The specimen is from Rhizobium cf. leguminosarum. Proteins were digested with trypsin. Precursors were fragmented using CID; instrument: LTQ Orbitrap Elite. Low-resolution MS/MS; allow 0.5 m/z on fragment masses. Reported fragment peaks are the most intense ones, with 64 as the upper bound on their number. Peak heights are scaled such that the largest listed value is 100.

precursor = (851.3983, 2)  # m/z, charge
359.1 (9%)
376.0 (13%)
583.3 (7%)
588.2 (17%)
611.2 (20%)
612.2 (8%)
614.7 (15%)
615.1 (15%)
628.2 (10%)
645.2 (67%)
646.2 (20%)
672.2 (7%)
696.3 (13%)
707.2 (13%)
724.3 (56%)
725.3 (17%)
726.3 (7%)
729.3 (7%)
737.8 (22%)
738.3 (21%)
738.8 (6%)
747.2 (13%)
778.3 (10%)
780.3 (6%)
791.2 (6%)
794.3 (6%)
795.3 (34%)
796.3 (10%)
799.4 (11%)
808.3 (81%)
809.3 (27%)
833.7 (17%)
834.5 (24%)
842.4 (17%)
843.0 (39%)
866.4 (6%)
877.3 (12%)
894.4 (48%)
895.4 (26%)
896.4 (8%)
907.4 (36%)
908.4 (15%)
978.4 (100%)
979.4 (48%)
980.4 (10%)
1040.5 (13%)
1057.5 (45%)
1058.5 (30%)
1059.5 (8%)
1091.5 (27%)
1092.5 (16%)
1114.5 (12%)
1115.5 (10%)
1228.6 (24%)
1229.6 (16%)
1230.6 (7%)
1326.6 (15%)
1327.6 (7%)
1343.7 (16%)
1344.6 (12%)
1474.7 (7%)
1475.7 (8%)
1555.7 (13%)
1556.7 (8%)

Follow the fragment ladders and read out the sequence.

Given a precursor m/z of 851.3983 and a charge of 2+, the neutral mass equals 1700.782 Da.

y ladder from the C-terminus, baseline water + proton = 19.018:
y ion 376.0: +357.0 = an unread stretch
y ion 588.2: +212.2 = maybe D + P, or L/I + V; order not shown
y ion 645.2: +57.0 = G
y ion 808.3: +163.1 = Y
y ion 907.4: +99.1 = V
y ion 978.4: +71.0 = A
y ion 1091.5: +113.1 = L/I
y ion 1228.6: +137.1 = H
y ion 1343.7: +115.1 = D
y ion 1474.7: +131.0 = M
Delta (MH+ - last y): 227.1 = maybe A + R, or K/Q + V, or L/I + N; order not shown

The b series is read from the N-terminus and starts from a proton (1.007):
b ion 359.1: +358.1 = an unread stretch
b ion 611.2: +252.1 = maybe D + H; order not shown
b ion 724.3: +113.1 = L/I
b ion 795.3: +71.0 = A
b ion 894.4: +99.1 = V
b ion 1057.5: +163.1 = Y
b ion 1114.5: +57.0 = G
b ion 1326.6: +212.1 = maybe D + P, or L/I + V; order not shown
b ion 1555.7: +229.1 = maybe D + N, or K/Q + T; order not shown
Mass difference, last b ion to MH+ minus H2O: 128.1 = K/Q

Putting the steps together: [227.1]MDHLAVYG[212.1][229.1](K/Q). This is not a full sequence. Leu and Ile weigh the same, so both are written L.

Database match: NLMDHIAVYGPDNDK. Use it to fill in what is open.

Gap 227.1 -> NL (227.127)
Gap 212.1 -> PD (212.080)
Gap 229.1 -> ND (229.070)
Whole peptide: calculated 1700.783 Da, measured 1700.782.

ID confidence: firm
Labelled peaks: 978.4 -> y9; 808.3 -> y7; 645.2 -> y6; 724.3 -> b6; 894.4 -> b8; 979.4 -> y9 13C; 1057.5 -> b9; 907.4 -> y8; 795.3 -> b7; 1058.5 -> b9 13C; 809.3 -> y7 13C; 1091.5 -> y10; 895.4 -> b8 13C; 1228.6 -> y11; 737.8 -> y13++; 646.2 -> y6 13C; 611.2 -> b5; 588.2 -> y5; 725.3 -> b6 13C; 842.4 -> precursor-H2O++; 1343.7 -> y12; 1092.5 -> y10 13C; 1229.6 -> y11 13C; 908.4 -> y8 13C; 1326.6 -> b12; 614.7 -> y11++; 1555.7 -> b14; 707.2 -> b6-NH3; 1040.5 -> b9-NH3; 376.0 -> y3; 696.3 -> a6; 1344.6 -> y12 13C; 1114.5 -> b10; 877.3 -> b8-NH3; 796.3 -> b7 13C; 778.3 -> b7-NH3 or b14++; 628.2 -> y6-NH3; 1115.5 -> b10 13C; 359.1 -> b3; 1475.7 -> y13 13C; 1556.7 -> b14 13C; 612.2 -> b5 13C; 1474.7 -> y13; 672.2 -> y12++; 583.3 -> a5; 1327.6 -> b12 13C; 794.3 -> y14++; 866.4 -> a8; 791.2 -> y7-NH3